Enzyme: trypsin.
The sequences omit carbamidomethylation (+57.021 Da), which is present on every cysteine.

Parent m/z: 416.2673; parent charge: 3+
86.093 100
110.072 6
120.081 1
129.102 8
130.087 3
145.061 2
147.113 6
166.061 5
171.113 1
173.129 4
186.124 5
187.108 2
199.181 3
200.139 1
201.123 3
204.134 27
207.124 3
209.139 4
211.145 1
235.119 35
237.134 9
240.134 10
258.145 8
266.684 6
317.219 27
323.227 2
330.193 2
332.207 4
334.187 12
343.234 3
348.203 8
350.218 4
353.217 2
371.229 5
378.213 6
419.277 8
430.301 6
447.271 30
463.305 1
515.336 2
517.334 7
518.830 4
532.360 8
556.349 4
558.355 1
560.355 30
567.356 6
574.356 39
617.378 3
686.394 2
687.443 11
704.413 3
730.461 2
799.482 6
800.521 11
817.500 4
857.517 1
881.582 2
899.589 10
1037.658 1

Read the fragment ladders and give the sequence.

Precursor m/z 416.2673 at 3+ works out to 1245.780 Da neutral mass.

y series from the C-terminal end, starting value H2O + H+ (19.018):
y1 147.113: +128.095 = K
y2 204.134: +57.021 = G
y3 317.219: +113.085 = L/I
y4 430.301: +113.082 = L/I
y5 517.334: +87.033 = S
y6 574.356: +57.022 = G
y7 687.443: +113.087 = L/I
y8 800.521: +113.078 = L/I
y9 899.589: +99.068 = V
The gap from the last y ion to the whole peptide (MH+) is 347.20, which corresponds to an unread stretch

b series from the N-terminal end, starting value H+ (1.007):
b2 211.145: +210.138 = a gap, perhaps L/I + P
b3 348.203: +137.058 = H
b4 447.271: +99.068 = V
b5 560.355: +113.084 = L/I
b7 730.461: +170.106 = a gap, perhaps A + V, or G + L/I
b8 817.500: +87.039 = S

Sequence with mass gaps: [210.138]HVLLGSLLGK. I and L are not distinguished.

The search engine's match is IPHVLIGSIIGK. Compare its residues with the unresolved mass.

210.138: IP, 210.137 by calculation
Total: 1245.781 Da calculated, 1245.780 Da from the precursor.

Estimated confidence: 0.99
Fragment matches:
110.072: immonium H
129.102: y1-H2O
130.087: y1-NH3
145.061: int GS
147.113: y1
171.113: int IG
173.129: int SI-CO
186.124: y2-H2O
187.108: y2-NH3
201.123: int SI
204.134: y2
207.124: int PH-CO
209.139: int HV-CO
211.145: b2
235.119: int PH
237.134: int HV
240.134: int IGS-H2O
258.145: int IGS
317.219: y3
330.193: b3-H2O
334.187: int PHV
348.203: b3
350.218: int HVL
371.229: int LIGS
419.277: a4
430.301: y4
447.271: b4
463.305: int HVLI
517.334: y5
518.830: y10++
532.360: a5
556.349: y6-H2O
558.355: y11-H2O++
560.355: b5
567.356: y11++
574.356: y6
617.378: int PHVLIG
687.443: y7
730.461: b7
799.482: b8-H2O
800.521: y8
817.500: b8
881.582: y9-H2O
899.589: y9